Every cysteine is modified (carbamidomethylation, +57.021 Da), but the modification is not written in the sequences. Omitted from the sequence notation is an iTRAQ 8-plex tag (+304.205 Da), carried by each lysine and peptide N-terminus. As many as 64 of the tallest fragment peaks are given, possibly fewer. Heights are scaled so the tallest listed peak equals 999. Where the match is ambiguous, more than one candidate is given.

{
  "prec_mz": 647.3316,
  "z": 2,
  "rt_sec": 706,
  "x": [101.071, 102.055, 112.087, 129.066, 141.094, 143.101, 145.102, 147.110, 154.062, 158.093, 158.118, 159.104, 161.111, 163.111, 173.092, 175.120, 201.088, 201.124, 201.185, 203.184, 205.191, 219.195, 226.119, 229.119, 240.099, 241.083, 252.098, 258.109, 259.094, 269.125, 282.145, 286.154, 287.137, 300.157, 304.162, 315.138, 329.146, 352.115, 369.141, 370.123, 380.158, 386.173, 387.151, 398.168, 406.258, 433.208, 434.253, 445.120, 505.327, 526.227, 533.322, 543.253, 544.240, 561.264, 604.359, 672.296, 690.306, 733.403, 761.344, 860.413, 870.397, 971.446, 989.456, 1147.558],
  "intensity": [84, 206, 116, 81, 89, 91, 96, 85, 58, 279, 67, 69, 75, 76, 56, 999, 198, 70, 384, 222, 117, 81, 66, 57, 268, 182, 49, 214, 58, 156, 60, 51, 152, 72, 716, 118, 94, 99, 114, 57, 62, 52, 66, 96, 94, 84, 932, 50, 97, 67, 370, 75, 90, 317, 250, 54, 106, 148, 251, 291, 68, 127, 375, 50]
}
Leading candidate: EVAEQEER
P(correct): 0.99
Modified residues: only the fixed ones
Chemical formula: C46[13C]7H88N15[15N]O21
Precursor mass error: -2.2 ppm
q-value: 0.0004
Source protein: Epsin-2 (Epn2, Q9Z1Z3)
Position in protein: 232-239
Neutral mass: 1292.649 Da
Identified fragments:
175.120: y1
304.162: y2
433.208: y3
561.264: y4
690.306: y5
761.344: y6
860.413: y7
434.253: b1
533.322: b2
604.359: b3
733.403: b4
158.093: y1-NH3
286.154: y2-H2O
287.137: y2-NH3
543.253: y4-H2O
544.240: y4-NH3
672.296: y5-H2O
406.258: a1
505.327: a2
173.092: int. AE-CO
201.088: int. AE
240.099: int. EQ-H2O
241.083: int. EE-H2O
258.109: int. EQ
259.094: int. EE
282.145: int. VAE-H2O
300.157: int. VAE
329.146: int. AEQ
369.141: int. EQE-H2O
387.151: int. EQE
101.071: Imm-Q
102.055: Imm-E
112.087: Imm-R-NH3

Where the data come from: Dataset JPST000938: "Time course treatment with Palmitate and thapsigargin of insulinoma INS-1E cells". The sample was obtained from Rattus rattus. The protein sample was treated with trypsin for digestion. Instrument and fragmentation method: LTQ Orbitrap Velos, HCD.